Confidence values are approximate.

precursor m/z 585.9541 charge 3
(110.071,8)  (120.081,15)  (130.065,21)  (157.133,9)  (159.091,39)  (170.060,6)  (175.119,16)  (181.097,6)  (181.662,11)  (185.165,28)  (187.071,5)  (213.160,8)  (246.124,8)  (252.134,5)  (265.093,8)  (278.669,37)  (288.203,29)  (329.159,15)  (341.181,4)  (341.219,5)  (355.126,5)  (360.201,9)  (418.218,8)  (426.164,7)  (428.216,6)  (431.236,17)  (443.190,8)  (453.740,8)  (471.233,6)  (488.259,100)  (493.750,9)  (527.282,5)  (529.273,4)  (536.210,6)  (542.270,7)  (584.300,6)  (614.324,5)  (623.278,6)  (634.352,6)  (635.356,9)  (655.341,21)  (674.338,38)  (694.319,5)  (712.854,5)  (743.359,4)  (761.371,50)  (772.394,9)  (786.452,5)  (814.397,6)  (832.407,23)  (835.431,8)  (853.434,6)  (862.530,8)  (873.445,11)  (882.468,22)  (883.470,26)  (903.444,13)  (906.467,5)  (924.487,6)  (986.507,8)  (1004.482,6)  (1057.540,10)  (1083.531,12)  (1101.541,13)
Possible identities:
1. (+42.01)-AFATEHPVVAHSEYR, probability 0.60
Annotated peaks: 175.12 y1; 120.08 Imm-F; 1057.54 y9; 110.07 Imm-H; 712.85 y12^2; 529.27 y9^2
Looks chimeric with: LVQGGEAPTAASWGAANR [z=3] - 213.16 b2; 341.22 b3; 360.20 y3; 431.24 y4; 488.26 y5; 584.30 b6; 655.34 b7; 674.34 y6; 761.37 y7; 832.41 y8; 903.44 y9; 1101.54 y11

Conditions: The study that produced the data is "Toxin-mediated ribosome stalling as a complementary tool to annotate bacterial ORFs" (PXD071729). Sample from Mycobacterium tuberculosis H37Rv. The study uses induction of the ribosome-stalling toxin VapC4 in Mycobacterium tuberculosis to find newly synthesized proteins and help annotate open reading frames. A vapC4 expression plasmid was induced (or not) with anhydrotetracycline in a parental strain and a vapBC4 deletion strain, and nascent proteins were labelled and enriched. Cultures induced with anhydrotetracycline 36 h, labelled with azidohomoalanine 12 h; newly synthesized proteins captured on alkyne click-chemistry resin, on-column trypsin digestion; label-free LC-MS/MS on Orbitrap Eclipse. The protease here was trypsin. The measurements were made on Orbitrap Eclipse.